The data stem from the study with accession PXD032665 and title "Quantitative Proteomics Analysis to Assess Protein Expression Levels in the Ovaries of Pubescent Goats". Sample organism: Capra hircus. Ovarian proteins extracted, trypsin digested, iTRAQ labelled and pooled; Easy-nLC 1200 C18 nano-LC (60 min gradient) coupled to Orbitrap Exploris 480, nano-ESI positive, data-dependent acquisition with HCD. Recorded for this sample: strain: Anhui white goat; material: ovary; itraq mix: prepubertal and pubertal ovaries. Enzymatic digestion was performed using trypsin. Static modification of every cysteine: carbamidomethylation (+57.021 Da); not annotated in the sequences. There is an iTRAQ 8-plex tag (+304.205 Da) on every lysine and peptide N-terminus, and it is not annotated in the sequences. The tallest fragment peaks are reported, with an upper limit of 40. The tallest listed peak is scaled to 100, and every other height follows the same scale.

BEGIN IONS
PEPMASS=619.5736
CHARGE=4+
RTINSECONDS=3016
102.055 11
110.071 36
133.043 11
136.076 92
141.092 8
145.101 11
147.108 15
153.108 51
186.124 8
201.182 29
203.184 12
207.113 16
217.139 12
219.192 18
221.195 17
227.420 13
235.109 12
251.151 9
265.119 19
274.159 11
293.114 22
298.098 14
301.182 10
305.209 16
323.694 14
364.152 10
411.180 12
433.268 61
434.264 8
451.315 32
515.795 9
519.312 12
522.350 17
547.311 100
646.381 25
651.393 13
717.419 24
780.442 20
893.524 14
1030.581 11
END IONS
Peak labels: 451.32 [y1], 522.35 [y2], 651.39 [y3], 780.44 [y4], 893.52 [y5], 1030.58 [y6], 515.80 [y6²⁺], 433.27 [b1], 547.31 [b2], 646.38 [b3], 717.42 [b4], 519.31 [a2], 207.11 [internal AY-CO], 235.11 [internal AY], 251.15 [internal HL], 265.12 [internal YE-CO], 293.11 [internal YE], 298.10 [internal CH], 364.15 [internal AYE], 411.18 [internal LCH], 102.06 [immonium E], 110.07 [immonium H], 133.04 [immonium C(cam)], 136.08 [immonium Y], 305.21 [intact tag]
Suggested sequence: QNVAYEYLCHLEEAK
Probability correct: 0.99
Alternative assignments: none
Formula: C96[13C]14H171N27[15N]2O33S | Calculated mass: 2474.2725 Da | Mass error: -2.9 ppm | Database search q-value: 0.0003 | Precursor neutral mass: 2474.265 Da